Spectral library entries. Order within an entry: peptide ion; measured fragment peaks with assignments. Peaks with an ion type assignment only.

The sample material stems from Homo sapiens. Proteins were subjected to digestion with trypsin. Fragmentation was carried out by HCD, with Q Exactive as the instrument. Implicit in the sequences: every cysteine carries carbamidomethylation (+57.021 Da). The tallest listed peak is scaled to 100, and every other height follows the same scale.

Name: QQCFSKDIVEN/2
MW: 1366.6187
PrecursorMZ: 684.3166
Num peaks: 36
101.071 13 a1
102.055 13 immonium E
133.044 11 immonium C(cam)
133.061 71 y1
185.165 34 int IV-CO
201.123 17 int DI-CO
213.159 15 int IV
229.117 36 int DI
239.114 14 b2-H2O
240.097 21 b2-NH3
244.092 100 y2-H2O
257.124 26 b2
262.103 36 y2
361.171 12 y3
400.128 33 b3-NH3
438.687 14 b7-H2O^2
447.690 9 b7^2
495.229 12 b8-H2O^2
544.762 9 b9-H2O^2
547.195 11 b4-NH3
609.282 14 b10-H2O^2
634.229 11 b5-NH3
675.310 96 prec-H2O^2
804.415 28 y7
876.364 10 b7-H2O
877.349 47 b7-NH3
894.374 10 b7
951.477 14 y8
989.452 14 b8-H2O
990.436 54 b8-NH3
1007.458 17 b8
1088.517 18 b9-H2O
1089.505 29 b9-NH3
1106.536 15 b9
1111.509 30 y9
1218.546 10 b10-NH3
Estimated probability: 99%

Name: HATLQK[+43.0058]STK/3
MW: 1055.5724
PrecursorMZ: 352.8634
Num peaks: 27
74.061 4 y1^2
84.045 43 immonium Q-NH3
84.081 32 immonium K-NH3
86.097 100 immonium L/I
101.071 32 immonium Q
110.071 30 immonium H
129.102 30 y1-H2O
130.086 10 y1-NH3
147.113 20 y1
173.092 3 int AT
181.108 5 a2
209.103 41 b2
230.150 3 y2-H2O
248.160 11 y2
276.149 4 b5^2
292.140 9 b3-H2O
310.151 43 b3
317.181 3 y3-H2O
335.191 24 y3
395.239 3 a4
423.234 18 b4
489.264 16 y4-NH3
506.292 10 y4
533.284 3 b5-H2O
551.294 6 b5
617.325 6 y5-NH3
902.489 2 y8-NH3
Estimated probability: 90%